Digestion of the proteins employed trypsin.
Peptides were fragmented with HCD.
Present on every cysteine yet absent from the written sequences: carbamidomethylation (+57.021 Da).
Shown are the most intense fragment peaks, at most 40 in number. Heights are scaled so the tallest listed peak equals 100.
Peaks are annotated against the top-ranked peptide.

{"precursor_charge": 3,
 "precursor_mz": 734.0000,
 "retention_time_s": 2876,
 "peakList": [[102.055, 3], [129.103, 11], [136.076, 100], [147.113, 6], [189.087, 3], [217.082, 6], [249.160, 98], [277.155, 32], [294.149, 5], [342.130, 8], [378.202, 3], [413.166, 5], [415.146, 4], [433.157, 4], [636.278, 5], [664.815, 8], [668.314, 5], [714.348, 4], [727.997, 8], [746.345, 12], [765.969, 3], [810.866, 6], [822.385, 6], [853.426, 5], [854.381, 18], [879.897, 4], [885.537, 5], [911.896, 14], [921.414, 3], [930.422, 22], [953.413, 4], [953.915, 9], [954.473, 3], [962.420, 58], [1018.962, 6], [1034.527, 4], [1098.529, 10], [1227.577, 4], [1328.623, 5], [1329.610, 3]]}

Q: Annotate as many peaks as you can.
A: 102.055 E immonium, 129.103 y1-H2O, 136.076 Y immonium, 147.113 y1, 189.087 int(ST), 217.082 int(TD), 249.160 a2, 277.155 b2, 294.149 y2, 378.202 b3, 433.157 int(TDSE), 664.815 y12++, 668.314 y5, 714.348 y13-CH4SO++, 727.997 parent-H2O+++, 746.345 y13++, 810.866 y14++, 822.385 y15-CH4SO++, 853.426 y7, 854.381 y15++, 879.897 y16-CH4SO++, 911.896 y16++, 930.422 y17-CH4SO++, 953.413 y17-H2O++, 953.915 b17++, 954.473 y8, 962.420 y17++, 1018.962 y18++, 1034.527 y10-CH4SO, 1098.529 y10, 1227.577 y11, 1328.623 y12

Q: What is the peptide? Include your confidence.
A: YLTDSEYTEGSTGKTCLM(ox)K
Reliability: very strong

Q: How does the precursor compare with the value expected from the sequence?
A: Error +3.2 ppm vs. calculated m/z 733.9977.

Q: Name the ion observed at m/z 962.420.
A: What appears at m/z 962.420 is y17++, namely the last 17 residues (TDSEYTEGSTGKTCLMK), charge 2+.

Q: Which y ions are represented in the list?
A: y1, y2, y5, y7, y8, y10, y11, y12, y13, y14, y15, y16, y17 and y18.